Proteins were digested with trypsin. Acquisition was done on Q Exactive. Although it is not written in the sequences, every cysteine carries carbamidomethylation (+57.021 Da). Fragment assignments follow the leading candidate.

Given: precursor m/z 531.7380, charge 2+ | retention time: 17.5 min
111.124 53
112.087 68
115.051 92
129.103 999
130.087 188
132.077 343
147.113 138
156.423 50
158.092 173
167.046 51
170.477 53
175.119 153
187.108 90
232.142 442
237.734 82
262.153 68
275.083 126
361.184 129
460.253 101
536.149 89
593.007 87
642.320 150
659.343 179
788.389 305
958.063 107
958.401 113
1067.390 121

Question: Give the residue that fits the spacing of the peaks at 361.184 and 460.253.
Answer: Gap 99.069: valine (V), residue mass 99.068.

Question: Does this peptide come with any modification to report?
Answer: None to report.

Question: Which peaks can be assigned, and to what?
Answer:
| m/z | ion |
|---|---|
| 232.14 | y2 |
| 788.39 | y7 |
| 659.34 | y6 |
| 158.09 | y1-NH3 |
| 175.12 | y1 |
| 642.32 | y6-NH3 |
| 361.18 | y3 |
| 275.08 | b2 |
| 460.25 | y4 |
| 112.09 | imm. R-NH3 |

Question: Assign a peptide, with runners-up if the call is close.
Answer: NCEQAVEGR (firm)

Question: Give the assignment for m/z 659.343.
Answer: The ion observed at m/z 659.343 is y6. It represents the last 6 residues (QAVEGR), charge 1+.